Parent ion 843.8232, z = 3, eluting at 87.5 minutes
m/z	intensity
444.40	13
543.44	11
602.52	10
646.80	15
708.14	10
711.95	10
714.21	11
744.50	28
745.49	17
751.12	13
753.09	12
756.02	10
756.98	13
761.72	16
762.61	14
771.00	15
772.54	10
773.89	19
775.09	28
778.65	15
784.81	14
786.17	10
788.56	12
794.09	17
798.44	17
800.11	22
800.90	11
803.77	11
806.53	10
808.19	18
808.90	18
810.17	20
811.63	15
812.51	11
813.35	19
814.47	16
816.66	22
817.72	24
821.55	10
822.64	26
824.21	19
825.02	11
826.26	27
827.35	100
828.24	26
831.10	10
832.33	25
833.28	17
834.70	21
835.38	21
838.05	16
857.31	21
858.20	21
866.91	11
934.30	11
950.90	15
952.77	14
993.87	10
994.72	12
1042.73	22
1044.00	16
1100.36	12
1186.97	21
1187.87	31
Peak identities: y10²⁺ (744.50) | y11²⁺ +E (808.90) | y16²⁺ (1100.36) | b2 +(+229.16)-TL (444.40) | b3 +V (543.44) | b5-H2O (798.44) | parent-H2O³⁺ (838.05)
Possible sequences:
1. (+229.16)-TLVSWPEPVSK(+229.16)PESASK(+229.16) - confident, 99%
Modified residues: a TMT 6/10/11-plex tag on the N-terminus, a TMT 6/10/11-plex tag on K11 and a TMT 6/10/11-plex tag on K17 | Elemental formula: C107[13C]12H192N23[15N]3O33 | Explained intensity: 10% | Bond coverage: 5 of 16 | Order not fixed by the main ion series: S4-P6, P8-K17

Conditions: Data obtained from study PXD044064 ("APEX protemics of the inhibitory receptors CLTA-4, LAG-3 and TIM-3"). The sample was obtained from Mus musculus. Conditions of this sample: strain: CL4 TCR transgenic BALB/c; material: CD8+ cytotoxic T cells; medium: IL-2 medium; extract: streptavidin pull-down of APEX2 biotinylated proteins. The digesting enzyme was trypsin. Acquisition: CID on Orbitrap Fusion. Low-resolution MS/MS; allow 0.5 m/z on fragment masses.